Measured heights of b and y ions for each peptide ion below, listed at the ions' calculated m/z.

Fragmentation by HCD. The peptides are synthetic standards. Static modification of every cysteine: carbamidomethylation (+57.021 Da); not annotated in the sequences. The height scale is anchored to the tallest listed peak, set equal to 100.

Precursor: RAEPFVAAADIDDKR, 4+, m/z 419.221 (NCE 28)
• 175.119 → 13 = y1
• 228.146 → 7 = b2
• 303.214 → 42 = y2
• 323.680 → 11 = y5++
• 357.188 → 47 = b3
• 381.193 → 17 = y6++
• 416.712 → 39 = y7++
• 418.241 → 10 = y3
• 439.898 → 3 = y12+++
• 452.230 → 34 = y8++
• 454.241 → 50 = b4
• 482.912 → 7 = y13+++
• 487.749 → 39 = y9++
• 533.268 → 26 = y4
• 537.283 → 6 = y10++
• 601.309 → 100 = b5
• 646.352 → 25 = y5
• 700.378 → 13 = b6
• 761.379 → 31 = y6
• 771.415 → 1 = b7
• 832.416 → 28 = y7
• 903.453 → 12 = y8
• 974.490 → 6 = y9

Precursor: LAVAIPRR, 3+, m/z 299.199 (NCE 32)
• 175.119 → 100 = y1
• 185.128 → 14 = b2
• 214.640 → 27 = y3++
• 271.182 → 13 = y4++
• 284.197 → 3 = b3
• 306.701 → 19 = y5++
• 356.235 → 36 = y6++
• 391.753 → 25 = y7++
• 428.273 → 61 = y3
• 541.357 → 10 = y4
• 612.394 → 33 = y5
• 711.462 → 2 = y6

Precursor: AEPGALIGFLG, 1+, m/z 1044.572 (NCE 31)
• 189.123 → 6 = y2
• 201.087 → 5 = b2
• 336.192 → 3 = y3
• 355.161 → 7 = b4
• 393.213 → 3 = y4
• 426.198 → 39 = b5
• 506.297 → 10 = y5
• 539.282 → 100 = b6
• 619.381 → 6 = y6
• 652.366 → 47 = b7
• 709.388 → 32 = b8
• 844.493 → 65 = y9
• 856.456 → 44 = b9
• 969.540 → 11 = b10

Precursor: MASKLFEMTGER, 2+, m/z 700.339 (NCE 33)
• 175.119 → 15 = y1
• 203.085 → 15 = b2
• 290.117 → 8 = b3
• 361.183 → 5 = y3
• 418.212 → 8 = b4
• 462.231 → 8 = y4
• 531.296 → 21 = b5
• 555.784 → 15 = y9++
• 593.271 → 23 = y5
• 599.300 → 14 = y10++
• 634.819 → 8 = y11++
• 678.364 → 4 = b6
• 722.314 → 32 = y6
• 807.407 → 2 = b7
• 869.382 → 100 = y7
• 938.447 → 3 = b8
• 982.466 → 88 = y8
• 1110.561 → 9 = y9
• 1197.593 → 17 = y10
• 1268.630 → 5 = y11

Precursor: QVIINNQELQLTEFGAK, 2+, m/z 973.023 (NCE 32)
• 147.113 → 10 = y1
• 218.150 → 7 = y2
• 228.134 → 100 = b2
• 275.171 → 26 = y3
• 341.218 → 66 = b3
• 422.240 → 39 = y4
• 454.302 → 6 = b4
• 551.282 → 21 = y5
• 568.345 → 2 = b5
• 652.330 → 43 = y6
• 682.388 → 1 = b6
• 765.414 → 36 = y7
• 893.473 → 28 = y8
• 1006.557 → 34 = y9
• 1135.599 → 31 = y10
• 1263.658 → 26 = y11
• 1377.701 → 22 = y12
• 1491.744 → 39 = y13
• 1604.828 → 24 = y14
• 1717.912 → 11 = y15

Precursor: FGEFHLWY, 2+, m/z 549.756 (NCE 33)
• 182.081 → 100 = y1
• 205.097 → 44 = b2
• 334.140 → 13 = b3
• 366.179 → 9 = b6++
• 368.160 → 14 = y2
• 618.267 → 48 = b5
• 731.351 → 65 = b6
• 765.372 → 14 = y5
• 894.414 → 13 = y6
• 917.430 → 18 = b7
• 951.436 → 51 = y7

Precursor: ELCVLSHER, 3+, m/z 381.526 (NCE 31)
• 175.119 → 17 = y1
• 221.114 → 18 = y3++
• 264.630 → 27 = y4++
• 304.162 → 14 = y2
• 321.172 → 35 = y5++
• 370.706 → 16 = y6++
• 441.220 → 27 = y3
• 450.721 → 20 = y7++
• 528.253 → 100 = y4
• 641.337 → 96 = y5
• 740.405 → 11 = y6

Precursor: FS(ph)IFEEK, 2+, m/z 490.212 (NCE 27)
• 147.113 → 63 = y1
• 276.155 → 62 = y2
• 315.074 → 28 = b2
• 405.198 → 17 = y3
• 552.266 → 100 = y4
• 665.350 → 69 = y5
• 832.349 → 42 = y6

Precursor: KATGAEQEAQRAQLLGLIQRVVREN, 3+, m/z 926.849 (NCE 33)
• 133.061 → 9 = y1
• 200.139 → 21 = b2
• 301.187 → 12 = b3
• 358.208 → 4 = b4
• 386.725 → 2 = y6++
• 418.204 → 7 = y3
• 429.246 → 9 = b5
• 507.296 → 2 = y8++
• 517.273 → 4 = y4
• 558.288 → 18 = b6
• 563.838 → 4 = y9++
• 585.797 → 4 = b11++
• 592.349 → 4 = y10++
• 616.341 → 7 = y5
• 621.315 → 4 = b12++
• 648.891 → 5 = y11++
• 685.345 → 11 = b13++
• 686.347 → 7 = b7
• 741.887 → 12 = b14++
• 769.462 → 7 = y13++
• 798.429 → 11 = b15++
• 804.981 → 7 = y14++
• 815.389 → 12 = b8
• 826.939 → 5 = b16++
• 883.481 → 100 = b17++
• 900.501 → 5 = y7
• 940.023 → 7 = b18++
• 982.579 → 14 = y17++
• 1004.053 → 4 = b19++
• 1082.103 → 5 = b20++
• 1111.130 → 12 = y19++
• 1290.204 → 5 = y23++

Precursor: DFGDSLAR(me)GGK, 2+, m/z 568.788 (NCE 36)
• 147.113 → 4 = y1
• 204.134 → 2 = y2
• 261.156 → 6 = y3
• 263.103 → 27 = b2
• 308.200 → 2 = y6++
• 320.124 → 12 = b3
• 351.716 → 14 = y7++
• 409.230 → 7 = y8++
• 431.272 → 7 = y4
• 435.151 → 4 = b4
• 437.741 → 26 = y9++
• 502.310 → 30 = y5
• 511.275 → 15 = y10++
• 522.183 → 2 = b5
• 615.394 → 20 = y6
• 702.426 → 58 = y7
• 817.453 → 24 = y8
• 874.474 → 100 = y9
• 876.421 → 1 = b8
• 990.464 → 2 = b10